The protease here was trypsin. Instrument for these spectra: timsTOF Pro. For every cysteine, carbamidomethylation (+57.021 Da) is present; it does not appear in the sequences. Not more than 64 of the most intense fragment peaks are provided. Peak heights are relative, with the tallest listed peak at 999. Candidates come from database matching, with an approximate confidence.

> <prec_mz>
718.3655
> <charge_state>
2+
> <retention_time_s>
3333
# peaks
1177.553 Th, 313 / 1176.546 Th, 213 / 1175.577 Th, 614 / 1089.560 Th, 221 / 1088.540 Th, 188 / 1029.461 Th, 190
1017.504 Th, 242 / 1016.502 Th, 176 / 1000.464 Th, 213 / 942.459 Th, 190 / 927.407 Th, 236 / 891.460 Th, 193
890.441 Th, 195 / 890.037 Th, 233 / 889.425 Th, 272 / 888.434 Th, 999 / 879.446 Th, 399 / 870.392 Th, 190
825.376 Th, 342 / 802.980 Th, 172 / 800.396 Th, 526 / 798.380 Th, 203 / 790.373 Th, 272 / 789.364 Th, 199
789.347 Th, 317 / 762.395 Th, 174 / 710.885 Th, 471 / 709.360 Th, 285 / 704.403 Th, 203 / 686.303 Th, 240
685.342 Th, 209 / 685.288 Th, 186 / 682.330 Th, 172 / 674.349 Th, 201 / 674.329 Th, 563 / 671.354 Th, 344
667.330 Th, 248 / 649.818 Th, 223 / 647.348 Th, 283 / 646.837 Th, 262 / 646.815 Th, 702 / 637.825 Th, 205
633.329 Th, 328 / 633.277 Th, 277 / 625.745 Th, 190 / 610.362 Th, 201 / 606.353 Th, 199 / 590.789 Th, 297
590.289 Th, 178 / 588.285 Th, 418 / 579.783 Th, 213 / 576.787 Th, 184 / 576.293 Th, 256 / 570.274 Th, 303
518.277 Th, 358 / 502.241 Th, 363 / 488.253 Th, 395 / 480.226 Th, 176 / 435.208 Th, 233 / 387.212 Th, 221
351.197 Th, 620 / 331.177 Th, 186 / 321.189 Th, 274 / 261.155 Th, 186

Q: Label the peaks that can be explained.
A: y3 +FGK (351.197), y4 +H (488.253), y5 +W (674.349), y6 +D (789.364), y7 +V (888.434), y9 +SI (1088.540), y10 +S (1175.577), y10 2+ (588.285), b2 +IF (261.155), b7 (762.395), y10-NH3 2+ (579.783), precursor-H2O 2+ (709.360)

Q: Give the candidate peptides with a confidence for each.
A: IFSSIVDWHFGK 0.99